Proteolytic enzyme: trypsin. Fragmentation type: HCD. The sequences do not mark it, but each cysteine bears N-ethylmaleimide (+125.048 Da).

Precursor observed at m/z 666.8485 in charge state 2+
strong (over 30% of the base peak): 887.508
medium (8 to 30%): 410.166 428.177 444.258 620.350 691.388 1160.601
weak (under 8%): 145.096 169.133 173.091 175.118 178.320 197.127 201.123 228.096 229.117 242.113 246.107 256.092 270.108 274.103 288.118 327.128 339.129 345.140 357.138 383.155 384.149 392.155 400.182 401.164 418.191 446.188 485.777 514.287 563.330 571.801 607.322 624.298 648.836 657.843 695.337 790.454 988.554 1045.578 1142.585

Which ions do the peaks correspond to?
y_1: 175.118
y_5: 563.330
y_6: 620.350
y_7: 691.388
y_8: 790.454
y_9: 887.508
y_9²⁺: 444.258
y_10: 988.554
y_11: 1045.578
y_12: 1160.601
b_2: 173.091
b_3: 288.118
b_4: 345.140
b_5: 446.188
y_10-H2O²⁺: 485.777
y_11-H2O²⁺: 514.287
y_12-H2O: 1142.585
y_12-H2O²⁺: 571.801
y_13-H2O²⁺: 607.322
b_3-H2O: 270.108
b_4-H2O: 327.128
b_5-H2O: 428.177
b_7-H2O: 624.298
b_8-H2O: 695.337
a_2: 145.096
a_5: 418.191
precursor-H2O²⁺: 657.843
PV-CO internal: 169.133
PV internal: 197.127
DGT-H2O internal: 256.092
DGT internal: 274.103

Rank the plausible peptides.
TADGTPVAGGALFR
Probability: 99%
Could also be: none in contention